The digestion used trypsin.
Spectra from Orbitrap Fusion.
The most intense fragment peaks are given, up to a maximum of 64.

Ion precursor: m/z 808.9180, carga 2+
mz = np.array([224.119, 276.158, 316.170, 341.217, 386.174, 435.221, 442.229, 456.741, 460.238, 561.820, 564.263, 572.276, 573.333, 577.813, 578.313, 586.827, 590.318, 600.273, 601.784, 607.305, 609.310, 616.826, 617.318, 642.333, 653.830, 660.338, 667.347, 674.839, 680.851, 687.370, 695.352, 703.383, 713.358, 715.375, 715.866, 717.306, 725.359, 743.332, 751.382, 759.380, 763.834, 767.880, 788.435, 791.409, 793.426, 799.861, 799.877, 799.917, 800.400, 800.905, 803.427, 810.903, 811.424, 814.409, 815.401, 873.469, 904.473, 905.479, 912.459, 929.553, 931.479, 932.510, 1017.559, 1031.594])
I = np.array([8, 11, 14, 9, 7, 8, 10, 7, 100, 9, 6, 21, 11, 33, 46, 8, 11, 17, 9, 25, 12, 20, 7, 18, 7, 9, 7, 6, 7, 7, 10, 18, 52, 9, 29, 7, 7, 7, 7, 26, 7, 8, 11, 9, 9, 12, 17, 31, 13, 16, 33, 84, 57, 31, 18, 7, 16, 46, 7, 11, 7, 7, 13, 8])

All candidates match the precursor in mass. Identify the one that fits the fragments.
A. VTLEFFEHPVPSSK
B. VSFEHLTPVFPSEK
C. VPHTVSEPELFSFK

Option B. In terms of matched b and y ions, the counts are 2 for A, 13 for B and 2 for C.

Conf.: 99%
What each peak is: [(276.158, "y2 +EK"), (460.238, "y4 +PS"), (607.305, "y5 +F"), (803.427, "y7 +PV"), (904.473, "y8 +T"), (1017.559, "y9 +L"), (577.813, "y10^2 +H"), (642.333, "y11^2 +E"), (715.866, "y12^2 +F"), (759.380, "y13^2 +S"), (600.273, "b5"), (713.358, "b6 +L"), (814.409, "b7 +T"), (442.229, "y4-18"), (695.352, "b6-18"), (572.276, "a5"), (799.917, "precursor-18^2"), (800.400, "precursor-17^2"), (578.313, "y10^2 M+1"), (800.905, "precursor-17^2 M+1")]